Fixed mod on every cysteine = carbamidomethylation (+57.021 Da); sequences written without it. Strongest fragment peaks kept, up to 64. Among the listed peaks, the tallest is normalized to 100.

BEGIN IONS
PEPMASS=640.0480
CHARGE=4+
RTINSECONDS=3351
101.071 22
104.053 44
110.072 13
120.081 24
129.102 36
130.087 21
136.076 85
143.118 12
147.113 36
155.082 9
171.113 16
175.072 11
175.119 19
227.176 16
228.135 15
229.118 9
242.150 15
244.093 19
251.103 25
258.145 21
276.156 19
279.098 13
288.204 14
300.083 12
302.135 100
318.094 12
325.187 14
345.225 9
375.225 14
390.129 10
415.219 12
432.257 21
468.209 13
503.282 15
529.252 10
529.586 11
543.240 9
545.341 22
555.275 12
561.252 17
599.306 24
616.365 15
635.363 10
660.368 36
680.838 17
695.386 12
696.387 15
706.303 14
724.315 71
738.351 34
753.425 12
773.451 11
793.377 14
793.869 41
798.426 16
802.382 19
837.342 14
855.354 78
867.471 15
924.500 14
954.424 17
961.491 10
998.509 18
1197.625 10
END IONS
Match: KSEESYMVQDYAQMNHIQVEK
Probability correct: 99%
Mods: none | Elemental formula: C109H169N29O38S2 | Share of listed intensity explained: 63% | Backbone bonds with an ion: 15 of 20 | Species: Homo sapiens
Peak labels:
mz,ion
136.076,imm. Y
855.354,b7+
724.315,b6+
104.053,imm. M
793.869,y13-NH3++
147.113,y1+
129.102,y1-H2O+
738.351,y12++
251.103,SY internal
599.306,y10++
101.071,imm. Q
258.145,y2-H2O+
130.087,y1-NH3+
244.093,QD internal
276.156,y2+
802.382,y13++
998.509,y8+
954.424,b8+
561.252,b5+
680.838,y11++
867.471,y7+
228.135,VQ internal
242.150,IQ internal
503.282,y4+
616.365,y5+
375.225,y3+
706.303,b6-H2O+
793.377,y13-H2O++
837.342,b7-H2O+
279.098,DY internal
110.072,imm. H
753.425,y6+
555.275,y9-NH3++
543.240,b5-H2O+
229.118,VE internal

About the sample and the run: The sample was obtained from Homo sapiens. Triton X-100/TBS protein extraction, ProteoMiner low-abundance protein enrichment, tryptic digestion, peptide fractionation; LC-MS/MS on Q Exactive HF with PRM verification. Sample conditions: material: kidney tissue; method: LC-MS/MS, Q Exactive HF. Protease for the digest: trypsin. Fragmentation method: HCD.